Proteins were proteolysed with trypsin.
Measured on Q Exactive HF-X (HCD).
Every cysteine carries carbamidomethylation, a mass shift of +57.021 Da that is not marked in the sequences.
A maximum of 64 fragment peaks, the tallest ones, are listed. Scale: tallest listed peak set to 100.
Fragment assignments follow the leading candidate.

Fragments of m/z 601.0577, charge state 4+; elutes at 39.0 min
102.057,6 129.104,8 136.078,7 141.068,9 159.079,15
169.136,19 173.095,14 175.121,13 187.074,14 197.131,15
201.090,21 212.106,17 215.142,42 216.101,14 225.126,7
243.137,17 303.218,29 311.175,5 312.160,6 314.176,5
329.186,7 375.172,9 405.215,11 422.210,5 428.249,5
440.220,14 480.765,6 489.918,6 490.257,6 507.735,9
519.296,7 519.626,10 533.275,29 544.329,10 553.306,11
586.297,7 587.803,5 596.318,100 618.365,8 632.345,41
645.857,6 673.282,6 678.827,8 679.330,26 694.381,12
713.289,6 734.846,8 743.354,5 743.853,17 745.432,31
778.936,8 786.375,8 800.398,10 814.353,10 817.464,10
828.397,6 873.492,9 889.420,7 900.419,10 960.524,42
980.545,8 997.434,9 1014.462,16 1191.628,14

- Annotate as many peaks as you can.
  y1 +R 175.121, y2 +K 303.218, y4 +TD 519.296, y5 +V 618.365, y7 +AQ 817.464, y10 +PNY 1191.628, y10^2+ 596.318, y11^2+ +V 645.857, y12^2+ +P 694.381, b2 +GE 187.074, b7 673.282, b8 +L 786.375, b9 +N 900.419, b10 +N 1014.462, b10^2+ 507.735, b16^2+ 828.397, y10-NH3^2+ 587.803, b10-NH3 997.434, a2 159.079, internal-NPV 311.175, internal-QVT 329.186, internal-PNY 375.172, immonium E 102.057, immonium Y 136.078

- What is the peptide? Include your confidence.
  1. GEDGKADLNNPVPNYAQVTDKR - 0.99